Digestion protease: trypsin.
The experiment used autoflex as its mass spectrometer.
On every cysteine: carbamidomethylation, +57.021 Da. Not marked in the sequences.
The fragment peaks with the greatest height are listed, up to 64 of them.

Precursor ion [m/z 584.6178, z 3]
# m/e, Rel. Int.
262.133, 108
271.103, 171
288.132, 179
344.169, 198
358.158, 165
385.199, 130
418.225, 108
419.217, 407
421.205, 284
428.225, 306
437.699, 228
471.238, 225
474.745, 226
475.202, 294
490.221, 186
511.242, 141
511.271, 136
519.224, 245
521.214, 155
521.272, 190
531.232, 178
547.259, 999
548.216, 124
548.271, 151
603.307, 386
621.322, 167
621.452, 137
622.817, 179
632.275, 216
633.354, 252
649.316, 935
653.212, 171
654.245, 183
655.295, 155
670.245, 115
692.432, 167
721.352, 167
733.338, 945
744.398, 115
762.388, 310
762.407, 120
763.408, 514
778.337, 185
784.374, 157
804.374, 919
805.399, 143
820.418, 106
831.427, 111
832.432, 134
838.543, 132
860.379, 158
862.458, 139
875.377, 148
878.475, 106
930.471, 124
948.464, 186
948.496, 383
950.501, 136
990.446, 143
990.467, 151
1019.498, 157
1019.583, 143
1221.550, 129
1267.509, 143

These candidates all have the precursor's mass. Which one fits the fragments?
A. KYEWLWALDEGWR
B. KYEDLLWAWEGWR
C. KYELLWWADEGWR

Option: B; peptide: KYEDLLWAWEGWR. Matching the b and y ions to the spectrum gives 4 for A, 11 for B and 5 for C.

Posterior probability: 0.99
Ion assignments: 344.169 is y(2)-NH3 | 358.158 is internal EDL | 418.225 is y(3) | 421.205 is b(3) | 474.745 is b(7)(2+) | 547.259 is y(4) | 603.307 is b(9)(2+) | 621.322 is a(5) | 649.316 is b(5) | 733.338 is y(5) | 744.398 is b(6)-H2O | 762.407 is b(6) | 804.374 is y(6) | 930.471 is b(7)-H2O | 948.496 is b(7) | 990.467 is y(7)